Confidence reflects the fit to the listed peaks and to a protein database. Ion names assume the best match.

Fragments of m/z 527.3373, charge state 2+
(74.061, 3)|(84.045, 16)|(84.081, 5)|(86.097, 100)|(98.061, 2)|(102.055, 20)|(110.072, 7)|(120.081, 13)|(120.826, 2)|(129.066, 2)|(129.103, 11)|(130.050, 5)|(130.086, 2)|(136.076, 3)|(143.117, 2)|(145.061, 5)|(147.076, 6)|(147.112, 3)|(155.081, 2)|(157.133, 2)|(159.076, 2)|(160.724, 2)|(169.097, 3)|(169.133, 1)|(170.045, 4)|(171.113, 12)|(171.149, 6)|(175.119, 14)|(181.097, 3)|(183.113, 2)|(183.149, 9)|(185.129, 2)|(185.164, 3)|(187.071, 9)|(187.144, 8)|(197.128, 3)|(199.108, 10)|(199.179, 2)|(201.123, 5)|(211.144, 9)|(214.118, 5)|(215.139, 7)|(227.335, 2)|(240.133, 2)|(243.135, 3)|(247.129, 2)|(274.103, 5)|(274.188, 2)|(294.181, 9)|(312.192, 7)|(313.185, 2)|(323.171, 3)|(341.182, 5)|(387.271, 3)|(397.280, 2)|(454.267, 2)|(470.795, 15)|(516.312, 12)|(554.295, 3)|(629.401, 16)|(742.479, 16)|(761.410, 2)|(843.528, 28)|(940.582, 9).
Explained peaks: 74.061 imm T, 84.045 imm E-18, 86.097 imm L/I, 102.055 imm E, 171.113 int(PT-28), 175.119 y1, 181.097 int(PT-18), 183.149 a2, 187.144 int(TL-28), 197.128 int(TL-18), 199.108 int(PT), 211.144 b2, 215.139 int(TL), 243.135 int(LE), 274.188 y2, 294.181 b3-18, 312.192 b3, 387.271 y3, 470.795 y8^2, 516.312 y4, 629.401 y5, 742.479 y6, 843.528 y7, 940.582 y8
Possible sequences:
1) LPTLLELVR, probability 99%
PTMs: none
Molecular formula: C49H88N12O13
Calculated monoisotopic mass: 1052.6594 Da
Precursor error: +0.6 ppm
Share of listed intensity explained: 69%
Cleavages seen: 8 of 8
Protein: Lipoprotein (MXAN_0530, Q1DEX4)
Location: 201-209
Taxon: Myxococcus xanthus
Observed mass: 1052.660 Da
Order not fixed by the main ion series: none

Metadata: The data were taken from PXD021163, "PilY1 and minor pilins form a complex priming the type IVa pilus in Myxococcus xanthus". The biological source of the sample is Myxococcus xanthus DK 1622. Cells lysed in 2% SLS at 95 °C, reduced (TCEP), alkylated (iodoacetamide), acetone precipitated, trypsin digested, C18 desalted; nanoLC C18 120 min gradient on Q Exactive Plus, data-dependent MS/MS, label-free quantification (iBAQ). Experimental condition: strain: DK1622 derivative. The peptides result from digestion with trypsin.